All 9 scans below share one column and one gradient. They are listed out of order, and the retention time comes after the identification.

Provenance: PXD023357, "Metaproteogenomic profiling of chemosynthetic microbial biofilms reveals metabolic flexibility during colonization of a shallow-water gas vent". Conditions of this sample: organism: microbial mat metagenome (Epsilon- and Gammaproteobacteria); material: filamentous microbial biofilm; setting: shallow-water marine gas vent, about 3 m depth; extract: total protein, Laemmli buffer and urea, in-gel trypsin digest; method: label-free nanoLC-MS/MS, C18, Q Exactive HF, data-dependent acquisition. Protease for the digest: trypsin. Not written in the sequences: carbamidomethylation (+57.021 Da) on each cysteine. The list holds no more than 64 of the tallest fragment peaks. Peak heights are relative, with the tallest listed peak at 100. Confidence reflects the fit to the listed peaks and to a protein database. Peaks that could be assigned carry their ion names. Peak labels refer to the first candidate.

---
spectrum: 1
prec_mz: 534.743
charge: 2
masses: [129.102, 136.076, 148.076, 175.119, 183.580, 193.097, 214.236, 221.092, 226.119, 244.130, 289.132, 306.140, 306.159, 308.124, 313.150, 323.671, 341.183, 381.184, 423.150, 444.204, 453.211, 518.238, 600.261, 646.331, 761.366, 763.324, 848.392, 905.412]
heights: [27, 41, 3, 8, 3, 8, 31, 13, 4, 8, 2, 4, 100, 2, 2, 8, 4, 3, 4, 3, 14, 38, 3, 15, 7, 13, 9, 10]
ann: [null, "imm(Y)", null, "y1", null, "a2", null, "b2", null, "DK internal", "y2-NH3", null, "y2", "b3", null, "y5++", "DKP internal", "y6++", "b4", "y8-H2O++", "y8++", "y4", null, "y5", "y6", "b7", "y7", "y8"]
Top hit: YGSDKPDMR [0.99]
RT (min): 32.9

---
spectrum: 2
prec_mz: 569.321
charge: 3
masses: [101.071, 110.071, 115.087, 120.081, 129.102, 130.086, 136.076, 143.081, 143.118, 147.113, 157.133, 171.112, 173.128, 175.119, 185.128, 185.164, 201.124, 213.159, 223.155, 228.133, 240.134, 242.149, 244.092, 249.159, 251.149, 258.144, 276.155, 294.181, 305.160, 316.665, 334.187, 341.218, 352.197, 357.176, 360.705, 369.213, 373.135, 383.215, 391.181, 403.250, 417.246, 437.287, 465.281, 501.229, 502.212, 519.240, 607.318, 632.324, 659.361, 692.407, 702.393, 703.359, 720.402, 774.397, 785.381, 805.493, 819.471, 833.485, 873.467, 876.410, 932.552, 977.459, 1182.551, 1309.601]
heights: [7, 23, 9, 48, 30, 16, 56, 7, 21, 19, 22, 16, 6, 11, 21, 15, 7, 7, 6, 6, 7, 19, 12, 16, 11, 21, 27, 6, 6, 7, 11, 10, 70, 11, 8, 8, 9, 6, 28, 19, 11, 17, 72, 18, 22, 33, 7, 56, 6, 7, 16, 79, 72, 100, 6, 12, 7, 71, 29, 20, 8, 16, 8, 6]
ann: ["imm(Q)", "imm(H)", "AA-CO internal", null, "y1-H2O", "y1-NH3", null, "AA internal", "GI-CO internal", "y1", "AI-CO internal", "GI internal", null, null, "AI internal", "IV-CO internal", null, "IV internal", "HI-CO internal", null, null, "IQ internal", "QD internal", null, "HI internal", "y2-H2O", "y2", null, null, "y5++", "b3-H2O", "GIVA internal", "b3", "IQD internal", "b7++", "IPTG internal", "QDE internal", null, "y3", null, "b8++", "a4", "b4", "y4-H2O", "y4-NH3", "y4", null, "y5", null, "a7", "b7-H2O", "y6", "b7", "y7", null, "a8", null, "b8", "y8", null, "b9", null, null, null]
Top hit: LTHIPTGIVAAIQDEK [0.90]; else LTHLPTGIVAAIQDEK [0.10]
The I/L forms fit the peaks equally well.
RT (min): 125.6

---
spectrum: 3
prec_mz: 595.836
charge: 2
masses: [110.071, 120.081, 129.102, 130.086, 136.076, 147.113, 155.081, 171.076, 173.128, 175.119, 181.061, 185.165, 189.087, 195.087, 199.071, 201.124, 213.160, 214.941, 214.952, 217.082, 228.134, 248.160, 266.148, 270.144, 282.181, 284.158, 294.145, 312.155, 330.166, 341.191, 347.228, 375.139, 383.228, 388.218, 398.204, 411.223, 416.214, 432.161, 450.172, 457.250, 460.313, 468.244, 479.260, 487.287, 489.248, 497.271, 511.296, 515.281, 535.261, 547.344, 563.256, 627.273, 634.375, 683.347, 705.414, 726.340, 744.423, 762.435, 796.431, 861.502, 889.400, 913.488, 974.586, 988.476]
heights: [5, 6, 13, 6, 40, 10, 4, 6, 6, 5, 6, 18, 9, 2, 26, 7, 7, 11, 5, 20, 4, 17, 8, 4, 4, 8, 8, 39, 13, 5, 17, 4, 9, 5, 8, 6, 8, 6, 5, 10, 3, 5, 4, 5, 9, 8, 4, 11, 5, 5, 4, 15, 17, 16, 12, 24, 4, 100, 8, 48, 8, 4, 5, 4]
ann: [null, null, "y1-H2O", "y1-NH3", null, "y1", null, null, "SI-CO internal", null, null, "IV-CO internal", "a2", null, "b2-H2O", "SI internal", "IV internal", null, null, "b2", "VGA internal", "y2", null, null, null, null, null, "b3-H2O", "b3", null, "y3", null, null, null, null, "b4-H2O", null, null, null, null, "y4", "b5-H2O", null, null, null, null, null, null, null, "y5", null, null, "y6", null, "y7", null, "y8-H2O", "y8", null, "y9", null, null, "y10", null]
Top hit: ESIVGASSLVTK [0.99]
RT (min): 87.8

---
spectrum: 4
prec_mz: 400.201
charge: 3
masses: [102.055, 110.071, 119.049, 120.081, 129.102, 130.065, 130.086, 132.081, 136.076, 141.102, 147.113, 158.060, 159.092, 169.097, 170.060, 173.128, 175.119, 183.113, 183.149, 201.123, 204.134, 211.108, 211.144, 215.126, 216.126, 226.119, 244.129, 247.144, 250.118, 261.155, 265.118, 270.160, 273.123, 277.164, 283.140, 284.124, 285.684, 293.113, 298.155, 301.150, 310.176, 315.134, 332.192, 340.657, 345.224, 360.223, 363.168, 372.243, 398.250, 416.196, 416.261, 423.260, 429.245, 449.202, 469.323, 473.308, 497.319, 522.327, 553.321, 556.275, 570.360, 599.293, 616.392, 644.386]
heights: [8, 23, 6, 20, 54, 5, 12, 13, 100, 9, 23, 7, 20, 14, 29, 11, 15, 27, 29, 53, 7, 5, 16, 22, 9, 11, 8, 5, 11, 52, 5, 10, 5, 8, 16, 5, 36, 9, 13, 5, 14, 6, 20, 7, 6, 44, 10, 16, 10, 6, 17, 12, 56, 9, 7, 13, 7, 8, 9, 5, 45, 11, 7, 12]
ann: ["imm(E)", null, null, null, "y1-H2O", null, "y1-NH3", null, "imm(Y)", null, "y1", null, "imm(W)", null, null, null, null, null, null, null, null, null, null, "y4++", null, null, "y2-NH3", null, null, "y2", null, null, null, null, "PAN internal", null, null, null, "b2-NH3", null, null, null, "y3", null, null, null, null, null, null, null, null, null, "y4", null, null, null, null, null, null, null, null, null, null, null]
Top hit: WKYEYPANK [0.98]
RT (min): 58.8

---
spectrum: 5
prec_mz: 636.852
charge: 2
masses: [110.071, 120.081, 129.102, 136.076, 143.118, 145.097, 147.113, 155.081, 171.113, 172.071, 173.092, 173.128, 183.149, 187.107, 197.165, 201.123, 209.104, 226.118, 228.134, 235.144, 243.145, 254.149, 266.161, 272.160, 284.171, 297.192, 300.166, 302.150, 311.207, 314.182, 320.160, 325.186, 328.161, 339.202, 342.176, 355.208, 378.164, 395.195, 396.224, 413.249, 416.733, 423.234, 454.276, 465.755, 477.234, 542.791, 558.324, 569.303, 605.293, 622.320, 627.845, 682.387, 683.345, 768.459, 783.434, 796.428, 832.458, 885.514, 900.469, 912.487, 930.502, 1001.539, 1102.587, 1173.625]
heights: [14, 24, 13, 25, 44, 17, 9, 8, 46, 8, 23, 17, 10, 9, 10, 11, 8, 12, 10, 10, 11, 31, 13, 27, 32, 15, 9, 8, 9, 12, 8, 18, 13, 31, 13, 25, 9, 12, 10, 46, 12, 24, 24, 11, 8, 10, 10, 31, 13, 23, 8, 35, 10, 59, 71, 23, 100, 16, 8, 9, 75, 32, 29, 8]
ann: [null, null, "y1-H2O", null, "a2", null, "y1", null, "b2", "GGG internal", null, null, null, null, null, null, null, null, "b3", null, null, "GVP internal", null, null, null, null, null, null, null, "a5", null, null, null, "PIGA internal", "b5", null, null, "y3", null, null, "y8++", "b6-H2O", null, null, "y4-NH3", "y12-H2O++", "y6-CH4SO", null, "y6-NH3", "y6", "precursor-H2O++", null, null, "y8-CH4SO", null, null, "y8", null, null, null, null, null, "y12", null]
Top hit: GLGGGVPIGAVM(+15.99)TK [0.99]
RT (min): 91.4

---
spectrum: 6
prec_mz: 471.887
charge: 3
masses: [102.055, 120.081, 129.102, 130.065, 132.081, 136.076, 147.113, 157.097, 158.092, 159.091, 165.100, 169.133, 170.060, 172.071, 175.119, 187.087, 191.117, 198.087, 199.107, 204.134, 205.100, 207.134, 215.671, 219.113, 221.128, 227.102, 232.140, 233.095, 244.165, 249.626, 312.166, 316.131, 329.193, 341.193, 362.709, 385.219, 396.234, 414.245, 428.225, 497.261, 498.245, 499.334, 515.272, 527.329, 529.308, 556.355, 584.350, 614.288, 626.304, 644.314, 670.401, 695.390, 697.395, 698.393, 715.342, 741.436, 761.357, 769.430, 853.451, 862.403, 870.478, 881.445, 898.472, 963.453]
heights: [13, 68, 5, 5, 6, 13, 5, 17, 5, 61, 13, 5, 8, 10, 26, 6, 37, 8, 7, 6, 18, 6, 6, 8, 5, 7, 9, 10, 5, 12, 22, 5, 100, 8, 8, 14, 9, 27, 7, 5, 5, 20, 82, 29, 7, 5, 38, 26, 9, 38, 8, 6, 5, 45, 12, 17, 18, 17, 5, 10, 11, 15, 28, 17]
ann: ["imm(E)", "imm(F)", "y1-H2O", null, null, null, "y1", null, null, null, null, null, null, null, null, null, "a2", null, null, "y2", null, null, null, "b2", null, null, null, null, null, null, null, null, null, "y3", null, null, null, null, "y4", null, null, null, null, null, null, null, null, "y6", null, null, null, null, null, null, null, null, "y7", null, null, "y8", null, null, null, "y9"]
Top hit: AFTMTTFGESHGK [0.99]
Likely interfering peptide: RIGSIGNAEWPGR, charge 3, m/z 471.58; its peaks: y1 175.119, y2 232.140, y3 329.193, b4 414.245, y4 515.272, b5 527.329, b6 584.350, y5 644.314, b7 698.393, b8 769.430, b9 898.472
RT (min): 81.6

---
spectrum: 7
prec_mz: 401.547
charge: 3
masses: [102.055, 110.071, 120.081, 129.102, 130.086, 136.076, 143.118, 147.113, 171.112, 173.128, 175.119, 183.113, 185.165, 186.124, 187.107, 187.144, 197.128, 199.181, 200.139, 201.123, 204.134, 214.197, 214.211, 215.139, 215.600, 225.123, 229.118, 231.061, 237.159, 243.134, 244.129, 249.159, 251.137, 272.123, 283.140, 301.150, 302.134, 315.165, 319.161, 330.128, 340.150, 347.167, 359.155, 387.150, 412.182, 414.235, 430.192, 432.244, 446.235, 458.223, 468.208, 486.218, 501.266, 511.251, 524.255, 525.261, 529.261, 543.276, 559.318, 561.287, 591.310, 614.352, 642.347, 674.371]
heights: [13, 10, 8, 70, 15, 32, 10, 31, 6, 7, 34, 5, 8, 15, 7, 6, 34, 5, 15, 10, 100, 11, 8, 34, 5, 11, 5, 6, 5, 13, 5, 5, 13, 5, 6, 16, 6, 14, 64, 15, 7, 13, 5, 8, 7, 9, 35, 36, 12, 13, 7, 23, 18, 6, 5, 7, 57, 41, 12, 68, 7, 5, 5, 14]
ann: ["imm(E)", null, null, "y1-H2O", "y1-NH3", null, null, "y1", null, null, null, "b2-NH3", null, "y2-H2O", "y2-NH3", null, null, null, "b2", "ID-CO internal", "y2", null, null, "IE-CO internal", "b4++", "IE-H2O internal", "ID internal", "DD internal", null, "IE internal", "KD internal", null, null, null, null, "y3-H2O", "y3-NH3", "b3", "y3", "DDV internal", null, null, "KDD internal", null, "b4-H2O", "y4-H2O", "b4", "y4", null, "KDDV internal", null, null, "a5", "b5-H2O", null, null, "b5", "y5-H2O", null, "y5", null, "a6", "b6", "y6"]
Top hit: AKDDVIEIDGK [0.99]
RT (min): 58.1

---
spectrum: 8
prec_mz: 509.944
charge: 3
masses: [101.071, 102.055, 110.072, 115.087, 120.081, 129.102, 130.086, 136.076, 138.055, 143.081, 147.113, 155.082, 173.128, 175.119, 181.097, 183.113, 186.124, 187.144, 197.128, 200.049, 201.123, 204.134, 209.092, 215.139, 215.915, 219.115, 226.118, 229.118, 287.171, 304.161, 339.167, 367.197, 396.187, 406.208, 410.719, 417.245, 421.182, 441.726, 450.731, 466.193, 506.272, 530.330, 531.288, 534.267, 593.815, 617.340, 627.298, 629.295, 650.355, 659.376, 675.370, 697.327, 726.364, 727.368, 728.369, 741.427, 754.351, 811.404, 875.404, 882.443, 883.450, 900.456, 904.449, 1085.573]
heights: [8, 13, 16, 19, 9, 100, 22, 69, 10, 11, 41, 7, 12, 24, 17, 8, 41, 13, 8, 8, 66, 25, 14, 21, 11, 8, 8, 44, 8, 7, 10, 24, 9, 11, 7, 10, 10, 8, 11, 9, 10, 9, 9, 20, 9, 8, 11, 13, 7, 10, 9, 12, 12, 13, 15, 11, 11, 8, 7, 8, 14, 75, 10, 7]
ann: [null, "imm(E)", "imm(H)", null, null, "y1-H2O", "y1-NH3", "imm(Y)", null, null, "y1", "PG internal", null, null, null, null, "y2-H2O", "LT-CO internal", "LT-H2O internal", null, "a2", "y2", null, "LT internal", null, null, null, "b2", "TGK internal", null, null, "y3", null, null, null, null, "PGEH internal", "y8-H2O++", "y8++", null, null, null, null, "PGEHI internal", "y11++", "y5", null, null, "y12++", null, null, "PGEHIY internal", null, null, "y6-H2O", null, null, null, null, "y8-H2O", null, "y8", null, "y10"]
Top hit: VELTGKPGEHIYGK [0.99]
RT (min): 54.2

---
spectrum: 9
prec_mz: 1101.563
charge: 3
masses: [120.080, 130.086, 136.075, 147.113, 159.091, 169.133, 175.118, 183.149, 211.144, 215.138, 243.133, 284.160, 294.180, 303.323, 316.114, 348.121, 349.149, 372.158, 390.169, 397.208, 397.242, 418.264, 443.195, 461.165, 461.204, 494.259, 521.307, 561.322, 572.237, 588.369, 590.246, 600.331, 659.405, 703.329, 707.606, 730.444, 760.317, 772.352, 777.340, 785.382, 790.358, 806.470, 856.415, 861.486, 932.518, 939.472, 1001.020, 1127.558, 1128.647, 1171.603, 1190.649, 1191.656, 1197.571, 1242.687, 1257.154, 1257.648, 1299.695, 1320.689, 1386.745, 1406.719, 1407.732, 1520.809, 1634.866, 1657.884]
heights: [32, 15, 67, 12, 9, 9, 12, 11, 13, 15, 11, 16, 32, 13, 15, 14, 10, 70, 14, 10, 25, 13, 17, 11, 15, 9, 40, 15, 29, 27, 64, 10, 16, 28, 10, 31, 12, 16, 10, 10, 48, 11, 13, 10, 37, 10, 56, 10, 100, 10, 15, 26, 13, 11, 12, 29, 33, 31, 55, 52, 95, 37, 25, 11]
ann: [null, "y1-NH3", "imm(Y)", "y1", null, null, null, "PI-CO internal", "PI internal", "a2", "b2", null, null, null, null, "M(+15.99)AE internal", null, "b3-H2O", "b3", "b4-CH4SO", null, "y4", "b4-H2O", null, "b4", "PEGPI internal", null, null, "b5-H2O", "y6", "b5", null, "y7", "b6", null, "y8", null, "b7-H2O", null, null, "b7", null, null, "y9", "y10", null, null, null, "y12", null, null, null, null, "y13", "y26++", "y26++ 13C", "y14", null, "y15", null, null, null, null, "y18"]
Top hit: EIM(+15.99)AELSPEGPIYQAGTLSGNPVAMAAGLASLK [0.99]
RT (min): 155.7